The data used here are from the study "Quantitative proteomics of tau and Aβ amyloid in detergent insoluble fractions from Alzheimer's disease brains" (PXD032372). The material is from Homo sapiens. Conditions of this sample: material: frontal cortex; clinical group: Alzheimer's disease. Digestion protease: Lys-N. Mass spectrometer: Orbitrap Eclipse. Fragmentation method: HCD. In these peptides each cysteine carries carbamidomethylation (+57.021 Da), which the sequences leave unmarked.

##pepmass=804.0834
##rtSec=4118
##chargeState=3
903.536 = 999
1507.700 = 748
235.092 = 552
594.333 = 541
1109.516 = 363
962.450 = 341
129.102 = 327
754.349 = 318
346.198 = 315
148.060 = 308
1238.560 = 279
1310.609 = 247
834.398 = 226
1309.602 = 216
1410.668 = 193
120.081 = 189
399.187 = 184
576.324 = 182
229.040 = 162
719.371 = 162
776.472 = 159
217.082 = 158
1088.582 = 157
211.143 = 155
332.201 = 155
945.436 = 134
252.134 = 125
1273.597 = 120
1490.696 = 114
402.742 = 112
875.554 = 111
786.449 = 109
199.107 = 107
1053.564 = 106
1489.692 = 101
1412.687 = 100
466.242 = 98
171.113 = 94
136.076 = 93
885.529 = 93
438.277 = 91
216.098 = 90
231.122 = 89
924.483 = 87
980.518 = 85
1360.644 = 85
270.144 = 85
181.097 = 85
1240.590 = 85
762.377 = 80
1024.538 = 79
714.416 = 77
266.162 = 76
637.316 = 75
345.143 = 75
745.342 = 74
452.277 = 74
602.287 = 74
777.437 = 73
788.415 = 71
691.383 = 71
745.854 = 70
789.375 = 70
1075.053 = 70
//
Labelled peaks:
y1 148.060
y2 235.092
y7 719.371
y8 834.398
y9 962.450
y10 1109.516
y11 1238.560
y12 1309.602
y13 1410.668
y14 1507.700
y14++ 754.349
b2 266.162
b6 594.333
b7 691.383
b7++ 346.198
b8++ 402.742
b9 903.536
b9++ 452.277
b17++ 924.483
b19++ 1024.538
b21++ 1088.582
y2-H2O 217.082
y4-H2O 345.143
y9-NH3 945.436
y14-H2O 1489.692
y14-NH3 1490.696
y14-H2O++ 745.342
y14-NH3++ 745.854
b6-H2O 576.324
b8-H2O 786.449
b9-H2O 885.529
PT-CO internal 171.113
PT-H2O internal 181.097
PT internal 199.107
IP internal 211.143
GGT internal 216.098
PTA-H2O internal 252.134
PTA internal 270.144
PTAE internal 399.187
immonium F 120.081
y12 iso1 1310.609
ID: KHGGTIPIVPTAEFQDRISGASE (0.99)
Mods: none | Elemental formula: C105H168N30O35 | Calculated monoisotopic mass: 2409.2288 Da | Mass error: -0.2 ppm | Bonds covered: 16 of 22 | Protein match: Glutamate dehydrogenase 1, mitochondrial (GLUD1, P00367) | Residues: 480-502 | Measured neutral mass: 2409.228 Da